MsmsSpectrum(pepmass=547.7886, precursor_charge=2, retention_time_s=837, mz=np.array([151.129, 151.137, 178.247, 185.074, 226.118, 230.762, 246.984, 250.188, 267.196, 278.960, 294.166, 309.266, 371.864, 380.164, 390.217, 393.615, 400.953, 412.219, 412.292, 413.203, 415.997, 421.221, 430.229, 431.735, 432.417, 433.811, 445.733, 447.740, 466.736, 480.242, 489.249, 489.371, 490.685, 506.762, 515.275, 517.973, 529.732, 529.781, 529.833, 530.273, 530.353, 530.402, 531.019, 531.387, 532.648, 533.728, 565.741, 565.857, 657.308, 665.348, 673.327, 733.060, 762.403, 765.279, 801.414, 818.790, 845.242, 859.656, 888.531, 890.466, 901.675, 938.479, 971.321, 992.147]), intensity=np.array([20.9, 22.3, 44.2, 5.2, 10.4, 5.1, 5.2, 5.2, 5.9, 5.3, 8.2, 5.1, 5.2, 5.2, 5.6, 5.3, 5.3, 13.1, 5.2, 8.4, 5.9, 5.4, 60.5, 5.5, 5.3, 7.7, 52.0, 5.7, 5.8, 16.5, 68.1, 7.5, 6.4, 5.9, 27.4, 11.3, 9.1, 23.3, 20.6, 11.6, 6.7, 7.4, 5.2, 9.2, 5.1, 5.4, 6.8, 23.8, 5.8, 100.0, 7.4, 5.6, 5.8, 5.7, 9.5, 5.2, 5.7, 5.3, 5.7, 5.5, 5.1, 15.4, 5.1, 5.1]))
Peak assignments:
226.118: int QP
294.166: b(2)+
412.219: y(4)-H2O+
413.203: y(4)-NH3+
430.229: y(4)+
445.733: b(8)++
480.242: b(9)-H2O++
489.249: b(9)++
665.348: b(6)+
762.403: b(7)+
801.414: y(8)+
890.466: b(8)+
Putative peptide: HRVSGQPQSV
Reliability: firm, 99%
Next best: none
Modifications: none | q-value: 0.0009 | From protein: ADP-ribosylation factor GTPase-activating protein 1 (ARFGAP1, Q8N6T3) | Location: 147-156 | Measured neutral mass: 1093.563 Da | Order not shown by the fragments: H1-R2, V3-Q6

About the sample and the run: Sampled organism(s): Homo sapiens. Sample conditions: material: CD34-enriched hematopoietic progenitor cells from mobilized blood; clinical group: benign (no hematological malignancy); extract: HLA class I peptides (W6/32 immunoaffinity); method: nano-LC-MS/MS, Orbitrap Fusion Lumos, CID, positive. The peptides under study were measured in the absence of a protease digestion step. Method used for fragmentation: CID.